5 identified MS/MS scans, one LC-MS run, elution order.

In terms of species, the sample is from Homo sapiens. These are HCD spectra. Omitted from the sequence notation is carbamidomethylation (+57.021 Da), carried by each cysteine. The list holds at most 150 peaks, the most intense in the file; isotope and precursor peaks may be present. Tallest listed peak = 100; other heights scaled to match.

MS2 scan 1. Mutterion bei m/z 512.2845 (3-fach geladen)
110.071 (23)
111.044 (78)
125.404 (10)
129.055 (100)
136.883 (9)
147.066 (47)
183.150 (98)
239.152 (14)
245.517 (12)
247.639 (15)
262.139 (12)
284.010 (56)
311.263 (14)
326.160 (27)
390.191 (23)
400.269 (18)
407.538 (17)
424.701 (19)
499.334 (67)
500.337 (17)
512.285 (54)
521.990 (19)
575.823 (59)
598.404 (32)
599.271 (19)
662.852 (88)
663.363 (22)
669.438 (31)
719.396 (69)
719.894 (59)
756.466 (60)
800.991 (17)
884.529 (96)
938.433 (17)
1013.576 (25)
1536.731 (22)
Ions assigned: 400.269 y3 +RPK; 499.334 y4 +V; 598.404 y5 +V; 669.438 y6 +A; 756.466 y7 +S; 884.529 y9 +GA; 1013.576 y10 +E; 575.823 y11^2 +H; 662.852 y13^2 +SS; 719.396 y14^2 +L; 326.160 b6^2; 390.191 b8^2 +GA; 424.701 b9-H2O^2; 183.150 a2; 512.285 parent^3; 110.071 H immonium; 500.337 y4 M+1; 719.894 y14^2 M+1
Peptide call: PLSSHEGASAVVRPK, 99%
Formula: C66H111N21O21
Calculated mass: 1533.8263 Da
Precursor mass error: +3.5 ppm
Cleavages seen: 10 of 14
Order not shown by the fragments: G7-A8, R13-K15

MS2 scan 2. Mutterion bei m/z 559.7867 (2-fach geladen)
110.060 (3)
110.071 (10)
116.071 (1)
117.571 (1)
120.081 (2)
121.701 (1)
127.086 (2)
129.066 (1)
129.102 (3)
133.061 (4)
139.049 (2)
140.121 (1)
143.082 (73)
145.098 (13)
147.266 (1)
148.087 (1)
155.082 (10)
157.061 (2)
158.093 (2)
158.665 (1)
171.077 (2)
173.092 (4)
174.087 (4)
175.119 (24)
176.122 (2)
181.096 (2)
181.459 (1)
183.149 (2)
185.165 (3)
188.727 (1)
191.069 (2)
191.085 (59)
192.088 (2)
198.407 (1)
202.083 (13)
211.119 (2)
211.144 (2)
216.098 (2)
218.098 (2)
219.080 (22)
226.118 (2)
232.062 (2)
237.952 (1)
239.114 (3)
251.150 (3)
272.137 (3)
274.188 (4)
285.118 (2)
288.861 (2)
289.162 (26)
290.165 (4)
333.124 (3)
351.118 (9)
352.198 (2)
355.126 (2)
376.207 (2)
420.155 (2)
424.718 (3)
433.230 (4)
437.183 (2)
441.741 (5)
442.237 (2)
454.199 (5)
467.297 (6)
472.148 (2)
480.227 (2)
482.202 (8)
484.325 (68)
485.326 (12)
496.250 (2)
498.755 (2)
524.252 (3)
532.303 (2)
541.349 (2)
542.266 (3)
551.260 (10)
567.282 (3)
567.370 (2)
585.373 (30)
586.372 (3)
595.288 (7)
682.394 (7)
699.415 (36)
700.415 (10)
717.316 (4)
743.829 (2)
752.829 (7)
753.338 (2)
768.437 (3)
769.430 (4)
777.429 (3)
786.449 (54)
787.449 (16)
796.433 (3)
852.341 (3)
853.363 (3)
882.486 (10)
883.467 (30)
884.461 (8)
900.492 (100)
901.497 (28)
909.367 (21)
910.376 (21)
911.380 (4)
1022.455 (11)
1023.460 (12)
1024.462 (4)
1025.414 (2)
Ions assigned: 175.119 y1 +R; 274.188 y2 +V; 484.325 y4 +PL; 585.373 y5 +T; 699.415 y6 +N; 786.449 y7 +S; 900.492 y8 +N; 219.080 b2 +SM; 333.124 b3 +N; 420.155 b4 +S; 158.093 y1-NH3; 467.297 y4-NH3; 682.394 y6-NH3; 768.437 y7-H2O; 882.486 y8-H2O; 883.467 y8-NH3; 441.741 y8-H2O^2; 442.237 y8-NH3^2; 191.085 a2; 174.087 internal-NS-CO; 183.149 internal-PL-CO; 202.083 internal-NS; 211.144 internal-PL; 216.098 internal-NT; 176.122 y1 M+1; 192.088 a2 M+1; 485.326 y4 M+1; 586.372 y5 M+1; 700.415 y6 M+1; 787.449 y7 M+1; 901.497 y8 M+1
Peptide call: SMNSNTPLVR, 99%
Formula: C45H79N15O16S
Calculated mass: 1117.5550 Da
Precursor mass error: +3.4 ppm
Cleavages seen: 7 of 9
Order not shown by the fragments: S1-M2, P7-L8

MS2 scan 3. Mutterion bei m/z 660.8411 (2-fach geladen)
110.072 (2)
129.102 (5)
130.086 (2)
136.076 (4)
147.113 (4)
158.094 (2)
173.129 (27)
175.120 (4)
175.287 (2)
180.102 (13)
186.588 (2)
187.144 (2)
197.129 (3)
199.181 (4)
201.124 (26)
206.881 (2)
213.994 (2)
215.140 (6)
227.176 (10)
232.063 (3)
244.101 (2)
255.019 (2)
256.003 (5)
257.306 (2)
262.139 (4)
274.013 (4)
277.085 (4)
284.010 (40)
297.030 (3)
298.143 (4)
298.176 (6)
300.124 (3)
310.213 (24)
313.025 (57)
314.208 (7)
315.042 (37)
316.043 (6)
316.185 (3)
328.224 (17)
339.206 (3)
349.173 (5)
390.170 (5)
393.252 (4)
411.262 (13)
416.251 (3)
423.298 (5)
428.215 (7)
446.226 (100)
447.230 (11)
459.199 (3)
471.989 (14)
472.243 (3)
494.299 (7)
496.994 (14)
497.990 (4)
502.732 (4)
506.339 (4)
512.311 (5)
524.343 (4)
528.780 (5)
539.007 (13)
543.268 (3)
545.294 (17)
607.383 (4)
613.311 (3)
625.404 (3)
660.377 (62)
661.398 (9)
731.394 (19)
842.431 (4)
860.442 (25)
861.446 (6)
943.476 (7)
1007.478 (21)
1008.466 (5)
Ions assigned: 147.113 y1 +K; 262.139 y2 +D; 349.173 y3 +S; 446.226 y4 +P; 545.294 y5 +V; 731.394 y7 +SV; 860.442 y8 +E; 1007.478 y9 +M(ox); 201.124 b2 +SL; 314.208 b3 +I; 129.102 y1-H2O; 130.086 y1-NH3; 428.215 y4-H2O; 842.431 y8-H2O; 943.476 y9-CH4SO; 173.129 a2; 390.170 internal-IM(ox)E; 447.230 y4 M+1; 861.446 y8 M+1
Peptide call: SLIM(ox)ESVVPSDK, 99%
Formula: C56H97N13O21S
Calculated mass: 1319.6643 Da
Precursor mass error: +2.6 ppm
Cleavages seen: 9 of 11
Order not shown by the fragments: S1-L2, S6-V7

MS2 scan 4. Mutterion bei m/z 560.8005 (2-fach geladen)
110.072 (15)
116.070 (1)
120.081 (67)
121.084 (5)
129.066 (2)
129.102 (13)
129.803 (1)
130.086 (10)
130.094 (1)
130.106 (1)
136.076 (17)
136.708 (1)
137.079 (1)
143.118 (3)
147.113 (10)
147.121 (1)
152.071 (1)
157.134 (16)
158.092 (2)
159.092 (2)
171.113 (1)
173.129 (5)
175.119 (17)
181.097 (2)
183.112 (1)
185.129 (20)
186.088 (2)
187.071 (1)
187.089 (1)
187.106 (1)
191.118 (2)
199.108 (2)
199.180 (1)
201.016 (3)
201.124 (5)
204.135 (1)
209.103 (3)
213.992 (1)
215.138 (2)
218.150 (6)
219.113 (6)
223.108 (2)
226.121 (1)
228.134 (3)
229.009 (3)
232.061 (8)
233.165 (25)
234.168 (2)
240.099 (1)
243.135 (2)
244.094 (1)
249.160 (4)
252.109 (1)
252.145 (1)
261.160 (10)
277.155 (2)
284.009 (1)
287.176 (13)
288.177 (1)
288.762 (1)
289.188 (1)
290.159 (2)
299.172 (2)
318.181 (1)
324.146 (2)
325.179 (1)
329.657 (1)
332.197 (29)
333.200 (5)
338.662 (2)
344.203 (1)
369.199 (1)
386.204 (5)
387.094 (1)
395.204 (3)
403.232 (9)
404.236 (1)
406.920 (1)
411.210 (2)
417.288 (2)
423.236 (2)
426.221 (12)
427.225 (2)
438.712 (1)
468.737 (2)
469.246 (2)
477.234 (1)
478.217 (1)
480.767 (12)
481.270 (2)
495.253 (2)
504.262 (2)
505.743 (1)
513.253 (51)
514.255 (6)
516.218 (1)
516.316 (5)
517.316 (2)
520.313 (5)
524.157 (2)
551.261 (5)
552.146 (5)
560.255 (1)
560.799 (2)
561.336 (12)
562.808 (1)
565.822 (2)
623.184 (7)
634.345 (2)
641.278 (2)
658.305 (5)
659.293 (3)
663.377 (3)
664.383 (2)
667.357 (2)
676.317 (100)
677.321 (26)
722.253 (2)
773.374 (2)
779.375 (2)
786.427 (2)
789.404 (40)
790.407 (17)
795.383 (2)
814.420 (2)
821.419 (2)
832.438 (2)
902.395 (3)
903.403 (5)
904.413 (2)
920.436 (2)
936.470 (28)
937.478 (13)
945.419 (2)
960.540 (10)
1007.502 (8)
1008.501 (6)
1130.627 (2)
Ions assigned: 175.119 y1 +R; 369.199 y3 +GH; 426.221 y4 +G; 513.253 y5 +S; 676.317 y6 +Y; 338.662 y6^2; 789.404 y7 +L; 395.204 y7^2; 936.470 y8 +F; 468.737 y8^2; 1007.502 y9 +A; 504.262 y9^2; 185.129 b2 +LA; 332.197 b3 +F; 158.092 y1-NH3; 658.305 y6-H2O; 659.293 y6-NH3; 329.657 y6-H2O^2; 495.253 y9-H2O^2; 157.134 a2; 560.799 parent^2; 191.118 internal-AF-CO; 219.113 internal-AF; 233.165 internal-FL-CO; 249.160 internal-LY-CO; 252.109 internal-GGH; 261.160 internal-FL; 277.155 internal-LY; 110.072 H immonium; 120.081 F immonium; 136.076 Y immonium; 121.084 F immonium M+1; 137.079 Y immonium M+1; 234.168 internal-FL-CO M+1; 333.200 b3 M+1; 427.225 y4 M+1; 514.255 y5 M+1; 677.321 y6 M+1; 790.407 y7 M+1; 937.478 y8 M+1; 1008.501 y9 M+1
Peptide call: LAFLYSGGHR, 99%
Formula: C52H77N15O13
Calculated mass: 1119.5825 Da
Precursor mass error: +3.5 ppm
Cleavages seen: 8 of 9
Order not shown by the fragments: G8-H9

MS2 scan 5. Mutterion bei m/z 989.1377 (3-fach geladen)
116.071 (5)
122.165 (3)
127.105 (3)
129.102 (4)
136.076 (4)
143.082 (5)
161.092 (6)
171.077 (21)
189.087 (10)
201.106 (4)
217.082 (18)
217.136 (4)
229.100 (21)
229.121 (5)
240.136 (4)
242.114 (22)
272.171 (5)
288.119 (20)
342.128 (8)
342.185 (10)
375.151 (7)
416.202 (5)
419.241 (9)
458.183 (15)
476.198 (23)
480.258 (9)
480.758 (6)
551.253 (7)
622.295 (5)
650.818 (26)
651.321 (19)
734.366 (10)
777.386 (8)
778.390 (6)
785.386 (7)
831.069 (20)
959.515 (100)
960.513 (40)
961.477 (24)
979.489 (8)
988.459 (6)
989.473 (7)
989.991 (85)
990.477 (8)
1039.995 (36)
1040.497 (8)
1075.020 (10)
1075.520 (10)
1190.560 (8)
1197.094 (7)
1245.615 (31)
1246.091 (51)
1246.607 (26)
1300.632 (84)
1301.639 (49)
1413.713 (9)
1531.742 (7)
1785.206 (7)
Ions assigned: 272.171 y2 +PR; 419.241 y3 +F; 734.366 y5 +WE; 959.515 y7 +PK; 480.258 y7^2; 1300.632 y10 +PED; 650.818 y10^2; 1413.713 y11 +L; 1075.020 y18^2; 1197.094 y20^2 +ML; 1245.615 y21^2 +P; 189.087 b2 +ST; 375.151 b4 +AD; 476.198 b5 +T; 171.077 b2-H2O; 242.114 b3-H2O; 458.183 b5-H2O; 161.092 a2; 201.106 internal-PM-CO; 217.082 internal-DT; 229.100 internal-PM; 288.119 internal-TAD; 342.128 internal-PED; 342.185 internal-PML; 136.076 Y immonium; 480.758 y7^2 M+1; 651.321 y10^2 M+1; 960.513 y7 M+1; 1075.520 y18^2 M+1; 1301.639 y10 M+1
Peptide call: STADTPMLAGVSEYELPEDPKWEFPR, 90%
Formula: C133H197N31O44S
Calculated mass: 2964.3851 Da
Precursor mass error: +2.1 ppm
Cleavages seen: 11 of 25
Order not shown by the fragments: S1-T2, A3-D4, M7-L8, A9-E15, P17-D19, P20-K21, W22-E23, P25-R26